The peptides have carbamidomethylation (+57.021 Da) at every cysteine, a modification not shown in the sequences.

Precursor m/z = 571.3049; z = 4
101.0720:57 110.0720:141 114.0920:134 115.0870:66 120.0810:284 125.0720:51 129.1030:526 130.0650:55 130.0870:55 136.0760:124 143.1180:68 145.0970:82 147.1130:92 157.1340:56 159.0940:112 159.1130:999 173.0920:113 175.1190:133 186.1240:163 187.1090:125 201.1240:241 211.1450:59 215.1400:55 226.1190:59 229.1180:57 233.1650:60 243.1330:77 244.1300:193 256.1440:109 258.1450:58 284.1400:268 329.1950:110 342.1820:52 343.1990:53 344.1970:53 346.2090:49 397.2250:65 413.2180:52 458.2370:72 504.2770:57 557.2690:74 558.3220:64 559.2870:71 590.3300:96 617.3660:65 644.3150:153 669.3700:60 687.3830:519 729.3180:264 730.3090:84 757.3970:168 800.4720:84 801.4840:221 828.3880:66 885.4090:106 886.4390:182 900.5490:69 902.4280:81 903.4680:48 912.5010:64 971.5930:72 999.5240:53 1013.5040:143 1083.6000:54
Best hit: SVGDRVEGDVGKPWLPPFAQK
Posterior probability: 90%
Elemental formula: C104H160N28O30
Error: +2.2 ppm
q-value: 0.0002
Observed mass: 2281.190 Da
Annotation: 159.1130: a2, 129.1030: y1-H2O, 687.3830: y6, 120.0810: immonium F, 244.1300: b3, 187.1090: b2, 159.0940: immonium W, 590.3300: y5, 147.1130: y1, 800.4720: y7, 397.2250: internal PWL, 226.1190: b3-H2O, 258.1450: y2-NH3, 101.0720: immonium Q, 130.0870: y1-NH3, 1083.6000: y9, 344.1970: y6^2, 342.1820: internal PPF, 413.2180: internal PPFA, 346.2090: y3

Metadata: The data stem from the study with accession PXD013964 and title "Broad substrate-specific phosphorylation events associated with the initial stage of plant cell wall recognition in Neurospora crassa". The sample under study is from Neurospora crassa. Conditions of this sample: strain: FGSC 2489; genotype: wild type; medium: Vogel's salts, pre-grown on 2% sucrose; treatment: D-galacturonic acid + L-rhamnose; dose: 1 mM each; time: 2 minute. The digesting enzyme was trypsin. For these measurements the instrument was Q Exactive.